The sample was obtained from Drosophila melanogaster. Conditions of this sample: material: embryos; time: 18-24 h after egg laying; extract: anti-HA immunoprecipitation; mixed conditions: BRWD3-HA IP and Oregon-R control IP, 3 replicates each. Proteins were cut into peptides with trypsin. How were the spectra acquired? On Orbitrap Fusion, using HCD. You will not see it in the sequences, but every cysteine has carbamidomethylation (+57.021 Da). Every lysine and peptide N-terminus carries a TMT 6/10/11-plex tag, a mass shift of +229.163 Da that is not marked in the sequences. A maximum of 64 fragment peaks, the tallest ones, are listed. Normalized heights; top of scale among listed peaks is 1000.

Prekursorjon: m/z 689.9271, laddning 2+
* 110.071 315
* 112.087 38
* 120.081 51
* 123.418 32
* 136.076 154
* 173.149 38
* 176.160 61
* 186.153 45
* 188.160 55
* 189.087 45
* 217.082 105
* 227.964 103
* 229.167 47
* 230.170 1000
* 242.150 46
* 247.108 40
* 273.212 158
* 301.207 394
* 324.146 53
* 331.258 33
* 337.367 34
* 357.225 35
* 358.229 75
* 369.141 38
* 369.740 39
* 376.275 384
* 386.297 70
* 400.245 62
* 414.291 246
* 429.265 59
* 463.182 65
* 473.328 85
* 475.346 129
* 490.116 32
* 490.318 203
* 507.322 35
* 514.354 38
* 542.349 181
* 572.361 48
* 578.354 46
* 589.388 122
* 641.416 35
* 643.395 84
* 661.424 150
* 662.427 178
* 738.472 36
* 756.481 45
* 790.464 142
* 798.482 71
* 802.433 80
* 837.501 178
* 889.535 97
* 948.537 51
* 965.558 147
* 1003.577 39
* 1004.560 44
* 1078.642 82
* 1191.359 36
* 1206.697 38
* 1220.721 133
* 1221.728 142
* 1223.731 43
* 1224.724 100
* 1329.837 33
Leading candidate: AIQFTVNK, 98%
PTMs: only the fixed ones
Elemental formula: C58[13C]8H109N13[15N]2O16
Theoretical neutral mass: 1377.8386 Da
Precursor error: +0.8 ppm
Explained intensity: 53%
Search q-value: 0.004
Organism: Drosophila melanogaster
Measured neutral mass: 1377.840 Da
Cleavage: one end was not made by the enzyme
Stretches of unproven order: F4-T5
Identified fragments: [(230.170, "tag ion"), (301.207, "b_1"), (376.275, "y_1"), (414.291, "b_2"), (490.318, "y_2"), (542.349, "b_3"), (837.501, "y_5"), (273.212, "a_1"), (965.558, "y_6"), (790.464, "b_5"), (589.388, "y_3"), (889.535, "b_6"), (1078.642, "y_7"), (386.297, "a_2"), (948.537, "y_6-17"), (120.081, "imm F"), (572.361, "y_3-17"), (1003.577, "b_7"), (514.354, "a_3")]